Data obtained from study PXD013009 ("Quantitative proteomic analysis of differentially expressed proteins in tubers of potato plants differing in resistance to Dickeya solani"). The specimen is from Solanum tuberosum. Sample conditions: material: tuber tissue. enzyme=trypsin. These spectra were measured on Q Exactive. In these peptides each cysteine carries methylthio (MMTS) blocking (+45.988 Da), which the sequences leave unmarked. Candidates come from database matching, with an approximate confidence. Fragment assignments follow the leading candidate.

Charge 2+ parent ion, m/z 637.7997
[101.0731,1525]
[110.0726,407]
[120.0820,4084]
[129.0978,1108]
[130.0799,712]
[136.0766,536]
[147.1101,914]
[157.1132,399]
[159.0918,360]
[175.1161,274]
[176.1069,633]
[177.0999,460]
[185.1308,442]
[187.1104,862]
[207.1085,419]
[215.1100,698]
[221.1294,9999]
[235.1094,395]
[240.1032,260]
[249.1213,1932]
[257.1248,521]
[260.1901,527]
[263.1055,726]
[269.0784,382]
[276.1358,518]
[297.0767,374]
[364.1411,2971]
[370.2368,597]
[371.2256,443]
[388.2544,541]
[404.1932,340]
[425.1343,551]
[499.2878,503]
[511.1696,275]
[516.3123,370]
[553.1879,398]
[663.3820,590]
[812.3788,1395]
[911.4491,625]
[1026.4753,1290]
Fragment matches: 147.1101 [y1+]; 388.2544 [y3+]; 516.3123 [y4+]; 663.3820 [y5+]; 812.3788 [y6+]; 911.4491 [y7+]; 1026.4753 [y8+]; 249.1213 [b2+]; 371.2256 [y3-NH3+]; 499.2878 [y4-NH3+]; 221.1294 [a2+]; 257.1248 [QQ internal]; 276.1358 [FQ internal]; 404.1932 [FQQ internal]; 511.1696 [FDVC internal]; 553.1879 [CFQQ internal]; 120.0820 [immonium F]
Call: TFDVCFQQLK, confident
PTMs: only the fixed ones | Theoretical neutral mass: 1273.5835 Da | Intensity explained: 61% | Backbone bonds with an ion: 7 of 9 | Protein: Triosephosphate isomerase, chloroplastic (KY290_004351, A0ABQ7WXK1) | Protein positions: 210-219 | Species: Solanum tuberosum | Residues whose order the peaks leave open: T1-F2, Q8-L9